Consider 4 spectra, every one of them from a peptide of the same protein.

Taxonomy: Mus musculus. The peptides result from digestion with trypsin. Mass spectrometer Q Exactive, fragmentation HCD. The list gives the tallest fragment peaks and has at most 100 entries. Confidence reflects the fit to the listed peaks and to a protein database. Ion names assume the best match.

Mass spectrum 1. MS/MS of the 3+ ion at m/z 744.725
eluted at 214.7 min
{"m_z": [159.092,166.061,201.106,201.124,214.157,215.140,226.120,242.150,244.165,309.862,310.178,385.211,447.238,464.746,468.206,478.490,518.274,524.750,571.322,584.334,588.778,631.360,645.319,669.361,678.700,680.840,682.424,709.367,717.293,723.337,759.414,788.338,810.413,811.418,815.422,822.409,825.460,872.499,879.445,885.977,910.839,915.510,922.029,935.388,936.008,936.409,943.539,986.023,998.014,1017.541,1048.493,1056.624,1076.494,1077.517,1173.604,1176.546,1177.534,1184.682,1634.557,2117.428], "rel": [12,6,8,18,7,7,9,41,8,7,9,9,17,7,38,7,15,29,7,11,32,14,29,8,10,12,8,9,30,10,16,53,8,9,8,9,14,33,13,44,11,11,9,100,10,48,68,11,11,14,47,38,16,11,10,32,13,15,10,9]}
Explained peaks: {"int(IQ-CO)": 214.157, "int(IQ)": 242.150, "y2": 310.178, "y3": 447.238, "b8(2+)": 468.206, "y4": 518.274, "b9(2+)": 524.750, "y10-NH3(2+)": 584.334, "b10(2+)": 588.778, "y5": 631.360, "b11(2+)": 645.319, "b12(2+)": 680.840, "b6": 717.293, "y6": 759.414, "b7": 788.338, "y7": 872.499, "y8": 943.539, "b9": 1048.493, "y9": 1056.624, "b10": 1176.546, "y10": 1184.682}
Candidates, best first:
1. C(+57.02)RTSPDAFIQLALQLAHYK | confident

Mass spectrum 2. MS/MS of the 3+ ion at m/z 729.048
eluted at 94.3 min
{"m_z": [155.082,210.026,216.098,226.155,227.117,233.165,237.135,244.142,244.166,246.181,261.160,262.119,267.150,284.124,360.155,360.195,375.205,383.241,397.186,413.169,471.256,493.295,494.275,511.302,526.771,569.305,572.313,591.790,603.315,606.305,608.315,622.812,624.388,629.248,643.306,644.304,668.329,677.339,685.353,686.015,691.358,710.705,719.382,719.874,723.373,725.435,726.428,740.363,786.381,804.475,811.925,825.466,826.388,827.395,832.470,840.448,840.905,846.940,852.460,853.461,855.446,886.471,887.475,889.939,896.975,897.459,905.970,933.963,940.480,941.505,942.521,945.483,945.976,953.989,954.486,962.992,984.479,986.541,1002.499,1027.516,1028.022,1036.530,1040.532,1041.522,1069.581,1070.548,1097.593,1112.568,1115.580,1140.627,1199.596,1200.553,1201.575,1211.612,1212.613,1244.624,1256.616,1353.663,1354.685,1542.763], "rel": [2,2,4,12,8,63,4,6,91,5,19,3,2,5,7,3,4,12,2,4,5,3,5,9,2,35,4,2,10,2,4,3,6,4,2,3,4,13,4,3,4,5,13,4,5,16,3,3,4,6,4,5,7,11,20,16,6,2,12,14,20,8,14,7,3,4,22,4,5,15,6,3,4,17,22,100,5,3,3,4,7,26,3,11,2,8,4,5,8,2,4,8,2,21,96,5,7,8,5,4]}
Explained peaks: {"int(PG)": 155.082, "int(NT)": 216.098, "a2": 233.165, "int(HV)": 237.135, "y2": 246.181, "b2": 261.160, "int(FN)": 262.119, "int(PGE)": 284.124, "b6(2+)": 360.195, "b3": 375.205, "y3": 383.241, "int(PGEE)": 413.169, "y8(2+)": 471.256, "y4-NH3": 494.275, "y4": 511.302, "y9-H2O(2+)": 526.771, "y10-NH3(2+)": 591.790, "b11(2+)": 622.812, "y5": 624.388, "y12-H2O(2+)": 668.329, "y12(2+)": 677.339, "b6": 719.382, "parent-NH3(3+)": 723.373, "y6": 725.435, "a7": 804.475, "y14(2+)": 811.925, "b7": 832.470, "y7": 840.448, "y15-NH3(2+)": 846.940, "y15(2+)": 855.446, "y16-H2O(2+)": 896.975, "y16-NH3(2+)": 897.459, "y16(2+)": 905.970, "y8": 941.505, "y17-H2O(2+)": 953.989, "y17-NH3(2+)": 954.486, "y17(2+)": 962.992, "b9": 986.541, "y18-H2O(2+)": 1027.516, "y18-NH3(2+)": 1028.022, "y18(2+)": 1036.530, "y9": 1070.548, "b10-H2O": 1097.593, "b10": 1115.580, "y10": 1199.596, "b11": 1244.624, "y11": 1256.616, "y12": 1353.663}
Candidates, best first:
1. LFNTSRIPGEETDTIQHVK | confident
Likely co-fragmented peptide: SRPIDPSVPFDPK (2+), giving b2 244.142, y2 244.166, b5 569.305, y5 603.315, b8 852.460, y8 886.471, b11 1211.612

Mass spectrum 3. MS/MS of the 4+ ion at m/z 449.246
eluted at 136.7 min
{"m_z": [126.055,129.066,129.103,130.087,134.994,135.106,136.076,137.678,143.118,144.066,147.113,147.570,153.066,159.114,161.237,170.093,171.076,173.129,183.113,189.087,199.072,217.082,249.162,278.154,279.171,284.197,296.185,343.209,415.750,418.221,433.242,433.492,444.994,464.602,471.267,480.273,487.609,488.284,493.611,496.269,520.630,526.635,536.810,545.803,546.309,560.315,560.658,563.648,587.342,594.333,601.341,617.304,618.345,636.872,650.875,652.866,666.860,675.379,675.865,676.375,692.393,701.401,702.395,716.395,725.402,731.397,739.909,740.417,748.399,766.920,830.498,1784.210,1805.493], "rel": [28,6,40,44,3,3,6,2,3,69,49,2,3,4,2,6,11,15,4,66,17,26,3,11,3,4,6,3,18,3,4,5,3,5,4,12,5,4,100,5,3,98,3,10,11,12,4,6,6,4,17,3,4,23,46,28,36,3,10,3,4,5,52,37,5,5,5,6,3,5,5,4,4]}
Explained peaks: {"y1-H2O": 129.103, "y1-NH3": 130.087, "imm. Y": 136.076, "y1": 147.113, "a2": 189.087, "b2-H2O": 199.072, "b2": 217.082, "y2": 278.154, "int(VSR)": 343.209, "y7(2+)": 415.750, "b7(2+)": 418.221, "parent-NH3(4+)": 444.994, "y11(3+)": 464.602, "y4-NH3": 471.267, "y8(2+)": 480.273, "y12(3+)": 493.611, "y13(3+)": 526.635, "y9(2+)": 536.810, "y14(3+)": 560.315, "y10(2+)": 618.345, "y12-NH3(2+)": 731.397, "y12(2+)": 739.909, "y12(2+) 13C": 740.417, "y7": 830.498}
Candidates, best first:
1. DTVSRYLESVRPLMK | confident

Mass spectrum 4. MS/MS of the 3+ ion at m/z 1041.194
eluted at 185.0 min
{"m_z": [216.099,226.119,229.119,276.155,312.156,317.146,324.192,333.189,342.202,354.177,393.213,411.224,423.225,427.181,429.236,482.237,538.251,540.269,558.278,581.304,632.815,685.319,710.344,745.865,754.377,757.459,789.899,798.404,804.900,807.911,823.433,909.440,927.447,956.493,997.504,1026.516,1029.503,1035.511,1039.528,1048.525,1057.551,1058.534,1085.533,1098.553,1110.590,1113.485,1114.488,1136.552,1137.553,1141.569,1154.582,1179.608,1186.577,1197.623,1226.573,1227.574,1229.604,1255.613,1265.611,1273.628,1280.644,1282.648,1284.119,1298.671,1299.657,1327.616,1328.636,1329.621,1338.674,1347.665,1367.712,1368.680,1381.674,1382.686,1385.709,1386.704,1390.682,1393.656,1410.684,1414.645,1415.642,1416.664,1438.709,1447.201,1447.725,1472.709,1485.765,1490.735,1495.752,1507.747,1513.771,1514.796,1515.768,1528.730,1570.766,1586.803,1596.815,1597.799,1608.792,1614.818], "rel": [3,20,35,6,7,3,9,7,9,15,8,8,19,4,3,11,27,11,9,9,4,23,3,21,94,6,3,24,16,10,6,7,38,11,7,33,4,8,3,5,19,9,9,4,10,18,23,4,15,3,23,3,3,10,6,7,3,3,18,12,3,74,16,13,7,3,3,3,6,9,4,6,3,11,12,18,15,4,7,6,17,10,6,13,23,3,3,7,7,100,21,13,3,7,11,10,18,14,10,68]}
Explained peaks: {"int(SQ)": 216.099, "int(PQ)": 226.119, "b2": 229.119, "y2": 276.155, "int(TSQ)": 317.146, "b3-H2O": 324.192, "b3": 342.202, "int(PQQ)": 354.177, "b4-H2O": 411.224, "y3": 423.225, "b4": 429.236, "int(PQQQ)": 482.237, "y4": 538.251, "b5-H2O": 540.269, "b5": 558.278, "int(PQQQV)": 581.304, "y10-H2O(2+)": 632.815, "y5": 685.319, "int(PQQQVE)": 710.344, "y12-NH3(2+)": 745.865, "y12(2+)": 754.377, "y6": 798.404, "y13(2+)": 804.900, "b14(2+)": 807.911, "y7-H2O": 909.440, "y7": 927.447, "b8": 997.504, "y8": 1026.516, "parent-NH3(3+)": 1035.511, "b18-H2O(2+)": 1039.528, "b18(2+)": 1048.525, "b9": 1110.590, "y9-NH3": 1137.553, "y9": 1154.582, "b10-H2O": 1179.608, "b10": 1197.623, "y10-NH3": 1265.611, "y21-H2O(2+)": 1273.628, "b11": 1298.671, "b12-NH3": 1368.680, "y23-H2O(2+)": 1381.674, "b12": 1385.709, "b12 13C": 1386.704, "y23(2+)": 1390.682, "y11-NH3": 1393.656, "y11": 1410.684, "y24-NH3(2+)": 1438.709, "a13": 1485.765, "b13-H2O": 1495.752, "y12": 1507.747, "b13": 1513.771, "b14-H2O": 1596.815, "b14-NH3": 1597.799, "y13": 1608.792, "b14": 1614.818}
Candidates, best first:
1. EVLSEPWRLSTSQTPQQQVELFDFEK | confident

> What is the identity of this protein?
Carnitine O-palmitoyltransferase 1, liver isoform (Cpt1a, P97742).

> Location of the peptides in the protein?
DTVSRYLESVRPLMK (181-195), LFNTSRIPGEETDTIQHVK (311-329), CRTSPDAFIQLALQLAHYK (562-580), EVLSEPWRLSTSQTPQQQVELFDFEK (676-701).

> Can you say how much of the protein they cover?
Covered residues: 79/773 (10%).